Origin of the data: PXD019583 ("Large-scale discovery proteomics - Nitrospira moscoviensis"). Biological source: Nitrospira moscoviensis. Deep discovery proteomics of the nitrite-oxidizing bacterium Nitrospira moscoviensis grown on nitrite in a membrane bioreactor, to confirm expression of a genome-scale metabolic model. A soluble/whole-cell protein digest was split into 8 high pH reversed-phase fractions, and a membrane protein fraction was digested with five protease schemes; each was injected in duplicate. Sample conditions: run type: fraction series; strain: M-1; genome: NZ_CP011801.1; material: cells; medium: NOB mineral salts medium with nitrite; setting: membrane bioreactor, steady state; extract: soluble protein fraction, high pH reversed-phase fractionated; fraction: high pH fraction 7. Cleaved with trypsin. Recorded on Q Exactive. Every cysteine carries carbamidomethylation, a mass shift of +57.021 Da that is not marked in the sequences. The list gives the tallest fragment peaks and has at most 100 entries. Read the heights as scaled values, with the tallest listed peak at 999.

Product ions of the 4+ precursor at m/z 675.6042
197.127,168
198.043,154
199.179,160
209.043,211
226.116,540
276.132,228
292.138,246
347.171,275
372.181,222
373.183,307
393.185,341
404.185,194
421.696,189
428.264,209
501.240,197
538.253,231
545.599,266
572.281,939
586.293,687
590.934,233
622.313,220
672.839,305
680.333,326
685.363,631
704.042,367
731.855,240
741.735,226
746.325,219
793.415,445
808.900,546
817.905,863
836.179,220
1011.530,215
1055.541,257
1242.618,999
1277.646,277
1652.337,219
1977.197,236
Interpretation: LAPQFQAIPVPGHTPGSHALLYNDR 90%
Mass error: -3.8 ppm; Taxon: Nitrospira moscoviensis; Neutral mass: 2698.388 Da; Order not shown by the fragments: L1-Q6, A7-V10, P11-T14, P15-A19, L21-Y22, N23-R25
Peak assignments: 404.185 (y(3) +NDR), 680.333 (y(5) +LY), 793.415 (y(6) +L), 1242.618 (y(11)), 817.905 (y(15)++), 545.599 (y(15)+++), 685.363 (b(6)), 731.855 (y(13)-H2O++), 808.900 (y(15)-H2O++), 292.138 (internal PGH), 347.171 (internal FQA), 373.183 (internal PQF), 393.185 (internal PGHT), 501.240 (internal PQFQ), 572.281 (internal PQFQA)